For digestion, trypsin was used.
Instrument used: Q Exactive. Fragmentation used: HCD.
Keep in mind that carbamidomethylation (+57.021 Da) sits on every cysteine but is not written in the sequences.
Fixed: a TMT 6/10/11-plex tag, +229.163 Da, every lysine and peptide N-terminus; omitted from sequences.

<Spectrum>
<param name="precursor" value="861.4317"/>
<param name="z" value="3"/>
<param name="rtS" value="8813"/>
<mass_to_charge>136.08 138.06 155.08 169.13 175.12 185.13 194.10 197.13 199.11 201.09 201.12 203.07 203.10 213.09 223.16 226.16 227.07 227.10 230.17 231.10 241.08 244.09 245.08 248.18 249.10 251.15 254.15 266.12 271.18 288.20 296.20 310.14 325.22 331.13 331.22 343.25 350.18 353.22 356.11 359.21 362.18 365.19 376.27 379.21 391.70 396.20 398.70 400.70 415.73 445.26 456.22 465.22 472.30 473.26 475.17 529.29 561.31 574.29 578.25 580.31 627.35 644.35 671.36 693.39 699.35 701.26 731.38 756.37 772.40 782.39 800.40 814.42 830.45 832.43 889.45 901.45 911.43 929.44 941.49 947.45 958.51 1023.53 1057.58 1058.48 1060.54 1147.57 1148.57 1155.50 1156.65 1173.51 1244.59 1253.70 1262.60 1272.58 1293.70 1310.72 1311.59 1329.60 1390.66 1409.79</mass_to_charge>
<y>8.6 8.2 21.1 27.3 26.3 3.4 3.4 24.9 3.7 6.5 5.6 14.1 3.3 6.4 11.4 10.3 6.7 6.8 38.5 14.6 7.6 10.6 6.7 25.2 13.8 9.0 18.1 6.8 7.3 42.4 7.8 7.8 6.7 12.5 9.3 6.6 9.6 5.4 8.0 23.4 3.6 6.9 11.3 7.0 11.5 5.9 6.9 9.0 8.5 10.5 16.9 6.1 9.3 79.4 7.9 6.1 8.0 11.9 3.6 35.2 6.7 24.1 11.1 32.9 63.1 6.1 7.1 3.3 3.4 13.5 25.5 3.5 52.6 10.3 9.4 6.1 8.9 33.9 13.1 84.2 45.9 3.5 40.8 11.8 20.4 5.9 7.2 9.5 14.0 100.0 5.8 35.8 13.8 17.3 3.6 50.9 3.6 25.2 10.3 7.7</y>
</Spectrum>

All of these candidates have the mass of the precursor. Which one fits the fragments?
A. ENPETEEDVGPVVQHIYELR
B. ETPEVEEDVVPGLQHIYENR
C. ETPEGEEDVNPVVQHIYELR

ENPETEEDVGPVVQHIYELR, option A.

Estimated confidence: very strong
Annotation: [(136.08, "imm Y"), (155.08, "int(GP)"), (169.13, "int(PV-CO)"), (175.12, "y1+"), (197.13, "int(PV)"), (199.11, "int(PE-CO)"), (203.10, "int(ET-CO)"), (213.09, "int(ET-H2O)"), (223.16, "int(HI-CO)"), (227.07, "int(ED-H2O)"), (227.10, "int(PE)"), (230.17, "intact tag"), (231.10, "int(ET)"), (245.08, "int(ED)"), (251.15, "int(HI)"), (254.15, "int(VGP)"), (266.12, "int(QH)"), (271.18, "y2-NH3+"), (288.20, "y2+"), (296.20, "int(PVV)"), (331.22, "a1+"), (353.22, "int(VGPV)"), (359.21, "b1+"), (365.19, "int(VQH)"), (379.21, "int(QHI)"), (415.73, "y6++"), (445.26, "a2+"), (473.26, "b2+"), (475.17, "int(TEED)"), (529.29, "y8++"), (561.31, "int(PVVQH)"), (580.31, "y4+"), (627.35, "y10++"), (671.36, "a4+"), (693.39, "y5+"), (699.35, "b4+"), (701.26, "int(PETEED)"), (772.40, "a5+"), (782.39, "b5-H2O+"), (800.40, "b5+"), (830.45, "y6+"), (901.45, "a6+"), (911.43, "b6-H2O+"), (929.44, "b6+"), (941.49, "y7-NH3+"), (958.51, "y7+"), (1057.58, "y8+"), (1058.48, "b7+"), (1155.50, "b8-H2O+"), (1156.65, "y9+"), (1173.51, "b8+"), (1244.59, "a9+"), (1253.70, "y10+"), (1272.58, "b9+"), (1293.70, "y11-NH3+"), (1310.72, "y11+"), (1311.59, "b10-H2O+"), (1329.60, "b10+"), (1409.79, "y12+")]